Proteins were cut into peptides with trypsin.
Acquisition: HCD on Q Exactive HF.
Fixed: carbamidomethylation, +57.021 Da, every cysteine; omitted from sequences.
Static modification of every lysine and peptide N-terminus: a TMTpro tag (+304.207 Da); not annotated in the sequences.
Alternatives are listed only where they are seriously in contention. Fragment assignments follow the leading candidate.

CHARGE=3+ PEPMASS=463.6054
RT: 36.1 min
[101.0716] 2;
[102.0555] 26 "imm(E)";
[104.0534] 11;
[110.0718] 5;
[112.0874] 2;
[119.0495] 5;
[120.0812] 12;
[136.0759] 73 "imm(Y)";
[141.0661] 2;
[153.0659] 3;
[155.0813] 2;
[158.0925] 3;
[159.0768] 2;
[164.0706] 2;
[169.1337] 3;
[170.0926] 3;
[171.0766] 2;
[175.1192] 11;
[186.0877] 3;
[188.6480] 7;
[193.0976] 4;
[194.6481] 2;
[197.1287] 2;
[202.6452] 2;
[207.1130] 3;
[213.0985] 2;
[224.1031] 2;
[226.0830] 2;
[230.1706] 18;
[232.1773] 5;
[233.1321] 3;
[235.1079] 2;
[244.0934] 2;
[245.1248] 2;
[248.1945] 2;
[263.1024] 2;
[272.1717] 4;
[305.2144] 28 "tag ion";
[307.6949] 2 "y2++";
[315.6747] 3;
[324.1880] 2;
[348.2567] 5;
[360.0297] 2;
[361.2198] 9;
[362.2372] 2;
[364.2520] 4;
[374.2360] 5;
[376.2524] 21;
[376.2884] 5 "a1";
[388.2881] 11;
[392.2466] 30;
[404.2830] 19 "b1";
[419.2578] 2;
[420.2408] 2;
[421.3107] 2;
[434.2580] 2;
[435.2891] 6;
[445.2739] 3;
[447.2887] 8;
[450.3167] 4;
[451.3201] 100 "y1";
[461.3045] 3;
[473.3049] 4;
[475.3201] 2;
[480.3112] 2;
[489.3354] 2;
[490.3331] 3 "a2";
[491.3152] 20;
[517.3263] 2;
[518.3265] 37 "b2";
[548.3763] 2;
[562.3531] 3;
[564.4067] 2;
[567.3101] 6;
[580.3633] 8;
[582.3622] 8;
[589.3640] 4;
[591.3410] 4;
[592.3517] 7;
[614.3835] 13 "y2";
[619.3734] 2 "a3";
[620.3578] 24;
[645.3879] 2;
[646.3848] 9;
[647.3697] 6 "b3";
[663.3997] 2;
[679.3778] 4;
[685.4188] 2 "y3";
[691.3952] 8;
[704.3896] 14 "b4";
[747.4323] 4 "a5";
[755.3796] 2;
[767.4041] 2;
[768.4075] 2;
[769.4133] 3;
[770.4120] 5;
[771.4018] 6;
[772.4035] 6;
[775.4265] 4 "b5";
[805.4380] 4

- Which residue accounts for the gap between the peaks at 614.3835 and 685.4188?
  That is a gap of 71.0353, so it matches alanine (A) (residue mass 71.0371).

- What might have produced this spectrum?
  {"VNEGAYK": "99%"}